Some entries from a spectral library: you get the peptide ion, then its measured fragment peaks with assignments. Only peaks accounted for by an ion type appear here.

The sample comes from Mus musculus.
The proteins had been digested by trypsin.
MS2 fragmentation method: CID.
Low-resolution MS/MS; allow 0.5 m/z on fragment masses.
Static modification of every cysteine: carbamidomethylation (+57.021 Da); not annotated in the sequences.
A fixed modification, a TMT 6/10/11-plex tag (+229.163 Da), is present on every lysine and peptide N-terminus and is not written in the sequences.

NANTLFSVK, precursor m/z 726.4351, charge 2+
344.18 9 b1
376.27 32 y1
475.24 15 y2
529.23 9 b3
562.19 18 y3
630.18 10 b4
691.32 27 y4-H2O
709.29 32 y4
715.25 17 a5
717.53 100 precursor-H2O 2+
743.27 15 b5
890.33 17 b6
923.33 12 y6
977.38 9 b7
1037.39 11 y7
1076.44 9 b8
1108.40 9 y8
Reliability: 0.99

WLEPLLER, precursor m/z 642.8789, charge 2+
388.28 7 a1
400.35 4 y3-NH3
416.25 28 b1
529.27 19 b2
610.31 6 y5-NH3
627.30 95 y5
628.38 12 y5 13C
630.31 7 a3
633.96 15 precursor-H2O 2+
658.34 100 b3
659.23 15 b3 13C
756.53 19 y6
840.40 4 a5
868.40 30 b5
869.45 38 y7
870.36 4 y7 13C
981.63 34 b6
1082.54 4 a7
1110.52 36 b7
1111.45 12 b7 13C
Reliability: 0.99